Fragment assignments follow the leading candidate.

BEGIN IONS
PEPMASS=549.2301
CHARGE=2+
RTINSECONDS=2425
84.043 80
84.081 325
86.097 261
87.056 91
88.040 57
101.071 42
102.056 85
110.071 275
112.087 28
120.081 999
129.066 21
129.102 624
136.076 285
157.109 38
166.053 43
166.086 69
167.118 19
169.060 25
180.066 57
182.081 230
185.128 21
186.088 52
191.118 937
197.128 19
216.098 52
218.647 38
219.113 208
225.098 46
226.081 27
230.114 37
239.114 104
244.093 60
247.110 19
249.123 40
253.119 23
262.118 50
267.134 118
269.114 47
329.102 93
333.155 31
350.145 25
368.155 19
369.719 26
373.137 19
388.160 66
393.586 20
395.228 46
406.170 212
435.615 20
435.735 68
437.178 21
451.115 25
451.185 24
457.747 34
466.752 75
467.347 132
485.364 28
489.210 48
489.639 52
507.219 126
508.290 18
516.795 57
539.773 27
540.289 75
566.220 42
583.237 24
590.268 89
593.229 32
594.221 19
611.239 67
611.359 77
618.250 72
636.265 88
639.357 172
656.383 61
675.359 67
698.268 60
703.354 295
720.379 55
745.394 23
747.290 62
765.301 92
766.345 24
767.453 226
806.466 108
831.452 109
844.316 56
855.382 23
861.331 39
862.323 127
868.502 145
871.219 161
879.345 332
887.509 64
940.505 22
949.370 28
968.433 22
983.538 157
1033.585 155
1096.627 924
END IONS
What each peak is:
182.081 y1
269.114 y2
406.170 y3
507.219 y4
636.265 y5
765.301 y6
879.345 y7
219.113 b2
333.155 b3
388.160 y3-H2O
489.210 y4-H2O
618.250 y5-H2O
747.290 y6-H2O
861.331 y7-H2O
862.323 y7-NH3
191.118 a2
350.145 ETH-H2O internal
368.155 ETH internal
373.137 NEE internal
84.043 immonium E-H2O
87.056 immonium N
102.056 immonium E
110.071 immonium H
120.081 immonium F
136.076 immonium Y
Sequence: AFNEETHSY
Estimated confidence: 99%
Error: -0.5 ppm | Matched intensity: 42% | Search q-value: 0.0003 | Source protein: SET domain-containing protein 4 (SETD4, Q9NVD3) | Position in protein: 246-254 | Neutral mass: 1096.446 Da | Residues whose order the peaks leave open: A1-F2

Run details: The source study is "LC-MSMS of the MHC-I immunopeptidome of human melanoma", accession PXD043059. The sample material stems from Homo sapiens. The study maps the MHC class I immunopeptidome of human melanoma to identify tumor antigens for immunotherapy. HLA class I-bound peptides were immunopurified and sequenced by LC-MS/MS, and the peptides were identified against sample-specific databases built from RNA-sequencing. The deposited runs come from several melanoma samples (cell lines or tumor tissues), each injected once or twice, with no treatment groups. The sample: extract: MHC class I immunoprecipitated peptides. Digestion enzyme: none used. Instrument used: orbitrap.